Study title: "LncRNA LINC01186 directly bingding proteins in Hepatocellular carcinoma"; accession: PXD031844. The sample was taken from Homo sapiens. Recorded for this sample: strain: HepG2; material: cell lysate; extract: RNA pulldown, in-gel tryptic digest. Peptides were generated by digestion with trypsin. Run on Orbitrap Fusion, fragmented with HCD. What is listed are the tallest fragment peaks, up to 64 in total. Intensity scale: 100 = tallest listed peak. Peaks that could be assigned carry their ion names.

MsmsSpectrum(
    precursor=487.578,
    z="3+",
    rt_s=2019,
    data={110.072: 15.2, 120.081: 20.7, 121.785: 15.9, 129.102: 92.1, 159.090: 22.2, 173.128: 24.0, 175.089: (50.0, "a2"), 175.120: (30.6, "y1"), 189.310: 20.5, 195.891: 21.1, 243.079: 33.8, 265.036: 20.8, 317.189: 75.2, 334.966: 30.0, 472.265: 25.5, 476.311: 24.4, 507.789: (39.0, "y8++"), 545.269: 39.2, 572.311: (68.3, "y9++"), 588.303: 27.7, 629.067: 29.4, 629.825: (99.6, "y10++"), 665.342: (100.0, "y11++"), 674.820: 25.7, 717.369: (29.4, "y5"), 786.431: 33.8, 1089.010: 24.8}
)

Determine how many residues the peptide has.
12 residues long.

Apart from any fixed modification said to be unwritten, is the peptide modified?
Modifications to report: none.

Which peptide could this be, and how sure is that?
MADEAILQERER
Conf.: 99%

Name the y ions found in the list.
y1, y5, y8, y9, y10 and y11.

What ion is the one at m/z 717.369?
The peak at m/z 717.369 belongs to y5, i.e. the last 5 residues (QERER), charge 1+.

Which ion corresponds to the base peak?
The m/z 665.342 peak is y11++, meaning the last 11 residues (ADEAILQERER), charge 2+.

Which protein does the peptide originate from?
Nuclear receptor coactivator 5 (NCOA5, Q9HCD5), residues 316 to 327.